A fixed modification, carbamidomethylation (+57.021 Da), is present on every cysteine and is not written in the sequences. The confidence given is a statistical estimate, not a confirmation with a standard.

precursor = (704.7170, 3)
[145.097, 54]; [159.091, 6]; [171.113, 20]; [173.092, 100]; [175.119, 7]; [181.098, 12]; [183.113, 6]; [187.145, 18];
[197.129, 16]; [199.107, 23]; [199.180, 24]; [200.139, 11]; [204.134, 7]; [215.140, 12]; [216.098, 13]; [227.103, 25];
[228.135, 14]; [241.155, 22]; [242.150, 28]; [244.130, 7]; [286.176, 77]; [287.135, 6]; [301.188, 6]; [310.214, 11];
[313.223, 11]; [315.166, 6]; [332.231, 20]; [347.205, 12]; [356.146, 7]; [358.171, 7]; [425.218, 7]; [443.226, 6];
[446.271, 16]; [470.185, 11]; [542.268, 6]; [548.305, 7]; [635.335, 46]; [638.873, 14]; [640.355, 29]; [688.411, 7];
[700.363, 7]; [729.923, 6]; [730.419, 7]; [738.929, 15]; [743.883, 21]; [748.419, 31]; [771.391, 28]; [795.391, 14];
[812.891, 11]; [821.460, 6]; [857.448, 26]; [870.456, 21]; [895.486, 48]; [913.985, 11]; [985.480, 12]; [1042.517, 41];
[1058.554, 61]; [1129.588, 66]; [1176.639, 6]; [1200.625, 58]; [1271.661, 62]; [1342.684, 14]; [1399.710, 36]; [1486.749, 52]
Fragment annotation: 145.097 a2 | 171.113 int(IG) | 173.092 b2 | 204.134 y2 | 216.098 int(SGA) | 228.135 int(GAV) | 242.150 int(IGA) | 244.130 int(DK) | 286.176 b3 | 287.135 int(SGAA) | 315.166 int(GAVS) | 332.231 y3 | 548.305 y5 | 635.335 y6 | 700.363 y14 2+ | 743.883 y15 2+ | 748.419 y7 | 857.448 y18 2+ | 895.486 y8 | 913.985 y19 2+ | 1058.554 y9 | 1129.588 y10 | 1200.625 y11 | 1271.661 y12 | 1399.710 y14 | 1486.749 y15
Best match: TAIIGAVSGAAAAYFLSTDKGK
Estimated probability: 0.99
Molecular formula: C95H154N24O30 | Theoretical neutral mass: 2111.1263 Da | Mass error: +1.4 ppm | Intensity explained: 63% | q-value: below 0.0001 | Protein: YtxH domain-containing protein (IGS65_004275, A0AAX1K5R0)

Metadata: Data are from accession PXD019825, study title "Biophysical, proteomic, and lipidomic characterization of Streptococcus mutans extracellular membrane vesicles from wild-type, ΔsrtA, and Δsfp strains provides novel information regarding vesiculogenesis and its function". The origin of the sample is Streptococcus mutans serotype C. Protein digestion was performed with trypsin. The measurements were made on Q Exactive HF.